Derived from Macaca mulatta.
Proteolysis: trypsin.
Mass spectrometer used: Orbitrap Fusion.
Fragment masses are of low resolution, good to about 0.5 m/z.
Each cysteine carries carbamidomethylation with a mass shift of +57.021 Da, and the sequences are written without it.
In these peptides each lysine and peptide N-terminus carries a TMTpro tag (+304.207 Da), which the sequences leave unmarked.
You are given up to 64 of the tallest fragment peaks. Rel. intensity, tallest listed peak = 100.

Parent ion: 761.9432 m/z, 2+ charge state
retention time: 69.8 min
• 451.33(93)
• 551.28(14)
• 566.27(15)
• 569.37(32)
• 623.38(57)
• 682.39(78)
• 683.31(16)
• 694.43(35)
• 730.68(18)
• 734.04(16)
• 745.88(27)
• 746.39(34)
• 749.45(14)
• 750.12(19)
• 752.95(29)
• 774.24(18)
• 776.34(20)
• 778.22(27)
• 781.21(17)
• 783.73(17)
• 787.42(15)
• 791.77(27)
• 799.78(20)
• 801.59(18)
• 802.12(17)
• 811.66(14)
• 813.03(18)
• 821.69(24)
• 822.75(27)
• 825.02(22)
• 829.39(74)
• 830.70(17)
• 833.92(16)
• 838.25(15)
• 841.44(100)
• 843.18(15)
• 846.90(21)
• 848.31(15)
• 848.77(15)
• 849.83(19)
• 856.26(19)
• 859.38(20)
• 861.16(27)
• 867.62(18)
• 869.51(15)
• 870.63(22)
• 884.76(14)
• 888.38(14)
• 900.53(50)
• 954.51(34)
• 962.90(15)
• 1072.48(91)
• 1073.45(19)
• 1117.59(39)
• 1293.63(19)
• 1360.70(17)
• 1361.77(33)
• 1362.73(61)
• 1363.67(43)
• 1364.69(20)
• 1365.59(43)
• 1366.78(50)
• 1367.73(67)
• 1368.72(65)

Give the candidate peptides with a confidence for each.
TYIFAGDK
Confidence in the match: 99%

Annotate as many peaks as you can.
451.33 y_1 | 551.28 b_2-18 | 566.27 y_2 | 569.37 b_2 | 623.38 y_3 | 682.39 b_3 | 683.31 b_3 isotope | 694.43 y_4 | 752.95 precursor-18^2 | 829.39 b_4 | 841.44 y_5 | 900.53 b_5 | 954.51 y_6 | 1072.48 b_7 | 1073.45 b_7 isotope | 1117.59 y_7